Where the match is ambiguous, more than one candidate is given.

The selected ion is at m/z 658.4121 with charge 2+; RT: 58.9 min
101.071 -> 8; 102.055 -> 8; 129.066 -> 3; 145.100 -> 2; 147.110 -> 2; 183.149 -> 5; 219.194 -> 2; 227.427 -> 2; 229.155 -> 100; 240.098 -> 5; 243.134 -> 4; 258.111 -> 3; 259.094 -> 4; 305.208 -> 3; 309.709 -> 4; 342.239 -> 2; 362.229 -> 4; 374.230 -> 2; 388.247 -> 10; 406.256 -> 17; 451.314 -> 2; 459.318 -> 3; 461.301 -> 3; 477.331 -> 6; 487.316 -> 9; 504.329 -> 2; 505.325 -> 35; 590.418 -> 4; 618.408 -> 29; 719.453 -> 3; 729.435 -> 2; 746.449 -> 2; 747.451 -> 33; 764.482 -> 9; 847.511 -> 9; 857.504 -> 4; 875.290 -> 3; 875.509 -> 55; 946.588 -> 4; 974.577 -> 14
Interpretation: [iTRAQ8plex]-TVLEQVLPI
Probability: 0.99
Elemental formula: C54[13C]7H106N13[15N]O17
Precursor mass error: +2.3 ppm
Share of listed intensity explained: 83%
Protein: DnaJ heat shock protein family (Hsp40) member B1 (DNAJB1, A0A8C2XWW2)
Residues: 370-378
Measured neutral mass: 1314.810 Da
Matched peaks: {"y2": 229.155, "y3": 342.239, "b1": 406.256, "b2": 505.325, "b3": 618.408, "b4": 747.451, "b5": 875.509, "b6": 974.577, "b2-H2O": 487.316, "b4-H2O": 729.435, "b5-H2O": 857.504, "a2": 477.331, "a3": 590.418, "a4": 719.453, "a5": 847.511, "a6": 946.588, "internal LE": 243.134, "Imm-Q": 101.071, "Imm-E": 102.055, "tag ion": 305.208}

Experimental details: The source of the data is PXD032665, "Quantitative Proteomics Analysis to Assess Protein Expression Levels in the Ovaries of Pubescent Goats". The sample originates from Capra hircus. Sample conditions: strain: Anhui white goat; material: ovary; itraq mix: prepubertal and pubertal ovaries. Cleavage enzyme: trypsin. MS used: Q Exactive HF.